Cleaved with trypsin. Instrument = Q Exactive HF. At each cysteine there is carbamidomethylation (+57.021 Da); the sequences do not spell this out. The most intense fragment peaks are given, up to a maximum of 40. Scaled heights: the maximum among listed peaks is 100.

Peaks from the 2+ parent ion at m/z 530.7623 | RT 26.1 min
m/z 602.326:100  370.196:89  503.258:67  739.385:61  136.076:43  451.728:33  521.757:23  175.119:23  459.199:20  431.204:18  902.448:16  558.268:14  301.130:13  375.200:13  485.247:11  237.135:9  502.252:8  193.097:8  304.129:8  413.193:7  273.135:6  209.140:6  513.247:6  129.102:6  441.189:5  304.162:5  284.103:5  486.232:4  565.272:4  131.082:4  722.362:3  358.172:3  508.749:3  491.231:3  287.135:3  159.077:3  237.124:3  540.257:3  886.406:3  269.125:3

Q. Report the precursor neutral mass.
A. 1059.510 Da, where the mass equals 2 times (m/z − 1.00728).

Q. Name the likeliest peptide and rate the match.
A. GTYHVQAER
How sure: almost certain, 99%
Runners-up: nothing close

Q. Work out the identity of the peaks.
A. 131.082 a2, 136.076 Y immonium, 159.077 b2, 175.119 y1, 209.140 HV-CO internal, 237.135 HV internal, 273.135 YH-CO internal, 287.135 y2-NH3, 301.130 YH internal, 304.129 b3-H2O, 304.162 y2, 358.172 y3-NH3, 370.196 y6++, 375.200 y3, 431.204 a4, 441.189 b4-H2O, 451.728 y7++, 459.199 b4, 485.247 y4-H2O, 486.232 y4-NH3, 502.252 y8++, 503.258 y4, 521.757 p-H2O++, 540.257 b5-H2O, 558.268 b5, 602.326 y5, 722.362 y6-NH3, 739.385 y6, 886.406 b8, 902.448 y7